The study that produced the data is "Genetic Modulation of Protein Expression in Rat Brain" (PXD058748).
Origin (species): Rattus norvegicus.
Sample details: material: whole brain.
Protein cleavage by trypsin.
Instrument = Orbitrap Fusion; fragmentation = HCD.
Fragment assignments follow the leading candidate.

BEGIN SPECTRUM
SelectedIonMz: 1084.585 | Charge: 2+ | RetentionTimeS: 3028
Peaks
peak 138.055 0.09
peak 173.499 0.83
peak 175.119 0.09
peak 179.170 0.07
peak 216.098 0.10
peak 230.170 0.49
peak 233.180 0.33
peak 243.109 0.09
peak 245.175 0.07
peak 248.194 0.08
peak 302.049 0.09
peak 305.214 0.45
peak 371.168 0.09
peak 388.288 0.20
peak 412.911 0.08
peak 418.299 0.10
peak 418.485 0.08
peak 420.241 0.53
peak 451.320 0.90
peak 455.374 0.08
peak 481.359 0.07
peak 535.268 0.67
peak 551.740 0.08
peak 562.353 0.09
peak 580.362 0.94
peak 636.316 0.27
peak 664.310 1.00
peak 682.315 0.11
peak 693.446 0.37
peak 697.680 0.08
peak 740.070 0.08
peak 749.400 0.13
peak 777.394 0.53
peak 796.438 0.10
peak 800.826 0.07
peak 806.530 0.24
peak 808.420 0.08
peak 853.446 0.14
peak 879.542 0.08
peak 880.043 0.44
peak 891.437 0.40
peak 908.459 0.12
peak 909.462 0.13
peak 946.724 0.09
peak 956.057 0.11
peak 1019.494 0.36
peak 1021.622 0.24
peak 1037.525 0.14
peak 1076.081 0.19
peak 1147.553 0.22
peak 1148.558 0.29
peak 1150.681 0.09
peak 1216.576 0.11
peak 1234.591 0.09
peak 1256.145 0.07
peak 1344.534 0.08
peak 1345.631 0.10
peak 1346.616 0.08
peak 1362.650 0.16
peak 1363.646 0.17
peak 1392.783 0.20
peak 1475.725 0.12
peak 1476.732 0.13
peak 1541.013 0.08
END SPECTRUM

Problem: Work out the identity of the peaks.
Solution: 451.320 (y(1)), 580.362 (y(2)), 693.446 (y(3)), 806.530 (y(4)), 1021.622 (y(6)), 420.241 (b(1)), 535.268 (b(2)), 664.310 (b(3)), 777.394 (b(4)), 891.437 (b(5)), 1019.494 (b(6)), 1147.553 (b(7)), 1234.591 (b(8)), 1362.650 (b(9)), 1475.725 (b(10)), 562.353 (y(2)-H2O), 1216.576 (b(8)-H2O), 636.316 (a(3)), 749.400 (a(4)), 1076.081 (parent-NH3++), 216.098 (int QS), 243.109 (int NQ), 371.168 (int NQQ), 305.214 (tag ion), 1148.558 (b(7) M+1), 1363.646 (b(9) M+1), 1476.732 (b(10) M+1)

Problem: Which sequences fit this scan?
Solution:
#1 (tmtpro)-DDEINQQSQLIEK(tmtpro) (99%)

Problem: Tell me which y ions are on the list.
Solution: y1, y2, y3, y4 and y6.

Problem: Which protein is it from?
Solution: Kinesin heavy chain isoform 5A (Kif5a, Q6QLM7), residues 432 to 444.

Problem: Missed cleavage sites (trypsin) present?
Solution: No missed cleavages.